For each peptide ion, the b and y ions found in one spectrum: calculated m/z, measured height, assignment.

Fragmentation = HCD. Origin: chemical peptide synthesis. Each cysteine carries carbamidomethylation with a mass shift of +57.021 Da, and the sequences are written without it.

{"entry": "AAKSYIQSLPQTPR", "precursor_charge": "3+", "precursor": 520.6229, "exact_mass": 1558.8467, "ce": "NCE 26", "mz": [143.081,272.172,299.669,356.211,373.219,381.711,425.227,501.278,521.272,598.331,634.356,711.415,762.414,798.447,849.446,926.505,962.531], "intensity": [0.01,0.01,0.27,0.01,0.03,0.05,0.06,0.04,0.06,1.00,0.08,0.03,0.03,0.11,0.14,0.01,0.03], "label": ["b2+","y2+","y5++","y6++","y3+","b7++","b8++","y4+","b5+","y5+","b6+","y6+","b7+","y7+","b8+","y8+","b9+"]}

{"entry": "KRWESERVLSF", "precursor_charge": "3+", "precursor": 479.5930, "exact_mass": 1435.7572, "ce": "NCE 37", "mz": [166.086,236.145,253.118,285.203,408.704,419.227,471.283,486.754,536.288,592.830,600.325,636.346,654.838,687.357,750.414,816.400,837.446], "intensity": [1.00,0.01,0.28,0.05,0.01,0.01,0.02,0.89,0.32,0.24,0.06,0.18,0.07,0.01,0.04,0.07,0.08], "label": ["y1+","b3++","y2+","b2+","b6++","y7++","b3+","b7++","b8++","b9++","b4+","b10++","y10++","b5+","y6+","b6+","y7+"]}

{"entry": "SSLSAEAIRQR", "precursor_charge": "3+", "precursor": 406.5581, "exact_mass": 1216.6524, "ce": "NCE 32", "mz": [175.071,175.119,288.155,303.178,322.204,386.725,422.243,459.279,465.759,522.301,565.817,572.363,643.400,772.442,843.480,930.512], "intensity": [0.11,0.18,0.01,0.05,0.12,0.05,0.16,0.01,1.00,0.59,0.16,0.01,0.02,0.02,0.02,0.02], "label": ["b2+","y1+","b3+","y2+","y5++","y6++","y7++","y3+","y8++","y9++","y10++","y4+","y5+","y6+","y7+","y8+"]}

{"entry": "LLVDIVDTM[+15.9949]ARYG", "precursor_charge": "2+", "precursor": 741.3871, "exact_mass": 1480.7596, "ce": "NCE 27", "mz": [227.175,239.103,326.244,395.204,441.271,464.713,466.241,521.255,554.355,613.276,622.339,628.303,653.423,684.845,703.871,714.324,768.450,829.351,928.419,1041.503,1156.530,1243.672,1255.599,1368.683], "intensity": [1.00,0.05,0.14,0.07,0.60,0.02,0.09,0.04,0.23,0.07,0.04,0.10,0.06,0.01,0.02,0.21,0.02,0.68,0.92,0.26,0.61,0.03,0.44,0.03], "label": ["b2+","y2+","b3+","y3+","b4+","y8++","y4+","y9++","b5+","y5+","b11++","y11++","b6+","y12++","b12++","y6+","b7+","y7+","y8+","y9+","y10+","b11+","y11+","y12+"]}

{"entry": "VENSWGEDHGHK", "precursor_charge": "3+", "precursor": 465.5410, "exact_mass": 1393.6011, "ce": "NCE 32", "mz": [147.113,229.118,239.630,284.172,297.143,341.193,390.175,478.252,483.215,526.731,556.226,583.752,593.279,648.274,722.322,779.343,965.422,1052.454], "intensity": [0.18,0.62,0.03,0.14,0.02,0.18,0.16,0.35,0.26,0.26,0.02,0.18,0.19,0.10,0.13,1.00,0.28,0.12], "label": ["y1+","b2+","y4++","y2+","y5++","y3+","y7++","y4+","y8++","y9++","b10++","y10++","y5+","y11++","y6+","y7+","y8+","y9+"]}

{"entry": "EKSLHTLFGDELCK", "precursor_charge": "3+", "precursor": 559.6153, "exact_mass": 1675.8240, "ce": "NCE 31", "mz": [147.113,173.092,258.145,298.164,307.143,332.652,348.687,405.229,420.228,434.697,478.764,549.270,564.788,595.320,610.292,629.309,664.297,666.834,696.367,710.350,721.319,774.398,809.452,868.387,981.471,1082.519,1257.611], "intensity": [0.50,0.02,0.08,0.09,0.58,0.02,0.15,0.05,0.26,0.16,0.02,0.22,0.04,0.14,0.19,0.04,0.17,0.03,0.10,0.35,0.94,0.10,0.05,1.00,0.22,0.13,0.02], "label": ["y1+","b3++","b2+","b5++","y2+","y5++","b6++","b7++","y3+","y7++","b8++","y4+","b10++","b5+","y10++","b11++","y5+","y11++","b6+","y12++","y6+","y13++","b7+","y7+","y8+","y9+","b11+"]}

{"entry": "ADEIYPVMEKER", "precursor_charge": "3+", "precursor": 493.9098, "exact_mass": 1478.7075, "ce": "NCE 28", "mz": [175.119,187.071,316.114,346.673,396.208,429.198,432.257,444.734,526.266,561.299,582.808,592.261,647.329,692.340,704.842,791.408,888.461,1051.524], "intensity": [0.03,0.30,0.18,0.02,0.04,0.02,0.03,0.96,1.00,0.06,0.16,0.01,0.23,0.20,0.15,0.10,0.44,0.08], "label": ["y1+","b2+","b3+","y5++","y6++","b4+","y3+","y7++","y8++","y4+","y9++","b5+","y10++","y5+","y11++","y6+","y7+","y8+"]}

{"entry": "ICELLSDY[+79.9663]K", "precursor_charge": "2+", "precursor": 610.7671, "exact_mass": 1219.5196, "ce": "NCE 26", "mz": [147.113,274.122,390.142,403.165,505.169,516.249,554.225,592.201,629.333,705.286,818.370,831.392,947.412,1107.443], "intensity": [0.03,0.78,0.30,0.65,0.14,0.36,0.60,0.80,0.10,0.68,0.55,0.03,1.00,0.39], "label": ["y1+","b2+","y2+","b3+","y3+","b4+","y8++","y4+","b5+","y5+","y6+","b7+","y7+","y8+"]}

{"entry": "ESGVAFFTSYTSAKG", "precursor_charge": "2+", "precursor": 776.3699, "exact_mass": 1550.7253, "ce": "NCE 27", "mz": [204.134,217.082,274.103,275.171,362.203,373.172,444.209,463.251,554.769,591.277,626.314,713.346,738.346,814.394,839.393,961.463,1108.531,1179.568,1278.636,1335.658], "intensity": [0.09,0.07,0.35,0.05,0.14,0.20,0.17,0.15,0.01,0.09,0.11,0.22,0.03,0.45,0.02,0.78,0.82,1.00,0.05,0.07], "label": ["y2+","b2+","b3+","y3+","y4+","b4+","b5+","y5+","y10++","b6+","y6+","y7+","b7+","y8+","b8+","y9+","y10+","y11+","y12+","y13+"]}

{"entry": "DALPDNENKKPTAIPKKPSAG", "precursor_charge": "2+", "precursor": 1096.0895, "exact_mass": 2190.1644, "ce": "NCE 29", "mz": [187.071,300.155,331.161,459.256,684.404,797.488,840.476,866.965,931.013,946.515,979.539,1003.057,1038.576,1058.573,1066.625,1125.553,1194.720,1507.775], "intensity": [0.08,0.07,0.38,0.32,0.81,0.04,0.24,0.06,1.00,0.85,0.04,0.10,0.23,0.08,0.34,0.26,0.09,0.17], "label": ["b2+","b3+","y4+","y5+","y7+","y8+","y16++","b16++","b17++","y18++","b18++","y19++","y20++","b20++","y11+","b10+","y12+","b14+"]}

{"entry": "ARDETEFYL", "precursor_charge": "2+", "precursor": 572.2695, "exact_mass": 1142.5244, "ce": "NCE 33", "mz": [132.102,228.146,295.165,343.172,351.656,472.215,573.263,702.305,849.374,1012.437], "intensity": [0.18,0.01,0.26,0.02,0.01,0.04,0.06,1.00,1.00,0.21], "label": ["y1+","b2+","y2+","b3+","b6++","b4+","b5+","b6+","b7+","b8+"]}

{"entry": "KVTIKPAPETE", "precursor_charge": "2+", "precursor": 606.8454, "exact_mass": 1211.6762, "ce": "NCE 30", "mz": [148.060,228.171,249.108,329.218,418.274,442.302,475.203,482.795,533.319,546.241,570.397,643.293,738.487,771.388,884.472,964.583,985.520,1065.630,1084.589], "intensity": [0.17,0.25,0.42,0.07,0.06,0.16,0.48,0.14,0.22,0.06,0.23,0.57,0.25,0.23,0.16,0.25,1.00,0.04,0.32], "label": ["y1+","b2+","y2+","b3+","b8++","b4+","y4+","b9++","b10++","y5+","b5+","y6+","b7+","y7+","y8+","b9+","y9+","b10+","y10+"]}

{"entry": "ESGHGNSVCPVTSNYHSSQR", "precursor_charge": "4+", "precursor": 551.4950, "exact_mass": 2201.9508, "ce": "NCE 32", "mz": [175.119,303.178,307.654,335.133,384.667,390.210,411.162,425.874,446.207,464.683,468.184,477.242,479.218,489.723,540.247,541.251,582.227,589.781,614.300,638.307,669.259,718.323,768.327,777.364,891.407,928.358,978.439,1079.486,1178.555], "intensity": [0.08,0.03,0.04,0.03,0.05,0.09,0.06,0.22,0.06,0.03,0.04,0.37,0.16,0.16,0.67,0.09,0.08,0.23,0.34,1.00,0.36,0.28,0.30,0.17,0.15,0.07,0.28,0.57,0.09], "label": ["y1+","y2+","y5++","b7++","b8++","y3+","b4+","y11+++","y7++","b9++","b5+","y4+","y12+++","y8++","y9++","y14+++","b6+","y10++","y5+","y11++","b7+","y12++","b8+","y6+","y7+","b9+","y8+","y9+","y10+"]}